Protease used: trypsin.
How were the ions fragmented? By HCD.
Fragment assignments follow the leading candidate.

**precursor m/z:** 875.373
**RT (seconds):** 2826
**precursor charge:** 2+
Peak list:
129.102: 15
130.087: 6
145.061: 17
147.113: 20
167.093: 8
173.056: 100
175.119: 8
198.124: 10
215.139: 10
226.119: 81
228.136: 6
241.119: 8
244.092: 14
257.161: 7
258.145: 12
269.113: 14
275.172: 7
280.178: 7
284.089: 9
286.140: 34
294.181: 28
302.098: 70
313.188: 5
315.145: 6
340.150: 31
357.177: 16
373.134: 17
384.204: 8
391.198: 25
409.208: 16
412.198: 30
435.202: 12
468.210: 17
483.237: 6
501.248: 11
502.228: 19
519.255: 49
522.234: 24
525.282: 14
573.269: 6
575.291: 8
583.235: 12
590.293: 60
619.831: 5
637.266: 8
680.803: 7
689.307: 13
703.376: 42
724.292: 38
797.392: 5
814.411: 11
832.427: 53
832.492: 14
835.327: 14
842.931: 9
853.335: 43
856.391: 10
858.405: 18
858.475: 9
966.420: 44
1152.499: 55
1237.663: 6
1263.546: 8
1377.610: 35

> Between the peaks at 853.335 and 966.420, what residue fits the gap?
The observed gap, 113.085, agrees with the residue mass of leucine or isoleucine (L/I), 113.084.

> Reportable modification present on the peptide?
Yes. Present: carbamylation on the N-terminus and carbamidomethylation on C12.

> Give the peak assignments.
147.113: y1
275.172: y2
435.202: y3
522.234: y4
637.266: y5
724.292: y6
853.335: y7
966.420: y8
1152.499: y9
1377.610: y11
689.307: y11++
173.056: b1
302.098: b2
373.134: b3
129.102: y1-H2O
130.087: y1-NH3
257.161: y2-H2O
258.145: y2-NH3
835.327: y7-H2O
284.089: b2-H2O
145.061: a1
198.124: PQ-CO internal
226.119: PQ internal
315.145: QW internal
412.198: PQW internal
483.237: APQW internal
525.282: PQWL internal

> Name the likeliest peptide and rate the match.
[Carbamyl]-EEAPQWLESDSC[Carbamidomethyl]QK [0.99]

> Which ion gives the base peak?
The m/z 173.056 peak is b1, meaning the first residue (E), charge 1+.